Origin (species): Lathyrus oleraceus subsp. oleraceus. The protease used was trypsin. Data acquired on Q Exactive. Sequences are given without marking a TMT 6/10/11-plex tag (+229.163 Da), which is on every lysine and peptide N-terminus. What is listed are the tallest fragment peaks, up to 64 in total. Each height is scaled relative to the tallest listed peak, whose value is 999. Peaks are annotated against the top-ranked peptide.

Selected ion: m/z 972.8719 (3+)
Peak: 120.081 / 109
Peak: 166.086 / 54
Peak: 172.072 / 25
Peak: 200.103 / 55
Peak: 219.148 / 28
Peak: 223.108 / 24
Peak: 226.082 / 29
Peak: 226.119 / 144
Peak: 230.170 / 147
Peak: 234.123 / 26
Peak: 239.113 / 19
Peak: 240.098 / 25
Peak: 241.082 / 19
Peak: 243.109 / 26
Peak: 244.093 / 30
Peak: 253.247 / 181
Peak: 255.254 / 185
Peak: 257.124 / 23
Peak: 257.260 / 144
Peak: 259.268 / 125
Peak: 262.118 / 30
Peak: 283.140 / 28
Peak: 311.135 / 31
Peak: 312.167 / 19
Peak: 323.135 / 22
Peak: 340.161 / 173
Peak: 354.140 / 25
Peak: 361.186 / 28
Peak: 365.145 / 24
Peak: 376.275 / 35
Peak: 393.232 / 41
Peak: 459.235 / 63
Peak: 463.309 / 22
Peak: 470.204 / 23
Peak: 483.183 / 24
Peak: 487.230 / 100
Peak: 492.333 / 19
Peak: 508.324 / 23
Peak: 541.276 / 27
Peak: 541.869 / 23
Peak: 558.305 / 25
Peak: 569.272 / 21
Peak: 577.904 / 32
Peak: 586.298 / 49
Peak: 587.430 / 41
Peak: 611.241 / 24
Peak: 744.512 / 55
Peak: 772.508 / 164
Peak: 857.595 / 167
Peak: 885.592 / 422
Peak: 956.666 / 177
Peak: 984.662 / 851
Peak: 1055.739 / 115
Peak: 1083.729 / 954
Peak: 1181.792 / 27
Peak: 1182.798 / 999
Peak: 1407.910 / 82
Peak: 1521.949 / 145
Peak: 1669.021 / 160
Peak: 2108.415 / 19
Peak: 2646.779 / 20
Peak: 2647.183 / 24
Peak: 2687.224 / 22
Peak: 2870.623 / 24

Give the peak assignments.
166.086: y1 +F
223.108: y2 +G
587.430: b1 +K
772.508: b3 +GQ
885.592: b4 +L
984.662: b5 +V
1083.729: b6 +V
1182.798: b7 +V
1407.910: b9 +PQ
1521.949: b10 +N
1669.021: b11 +F
744.512: a3
857.595: a4
956.666: a5
1055.739: a6
172.072: GN internal
200.103: AQ internal
226.082: NE-H2O internal
226.119: PQ internal
234.123: NF-CO internal
243.109: QN internal
244.093: NE internal
257.124: QQ internal
262.118: NF internal
340.161: PQN internal
361.186: NFV internal
487.230: PQNF internal
586.298: PQNFV internal
120.081: imm(F)
230.170: intact tag

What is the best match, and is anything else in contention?
KGQLVVVPQNFVVAQQAGNEEGF
P(correct): 99%

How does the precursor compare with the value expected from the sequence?
Theory gives m/z 972.8710; the error is then +1.0 ppm.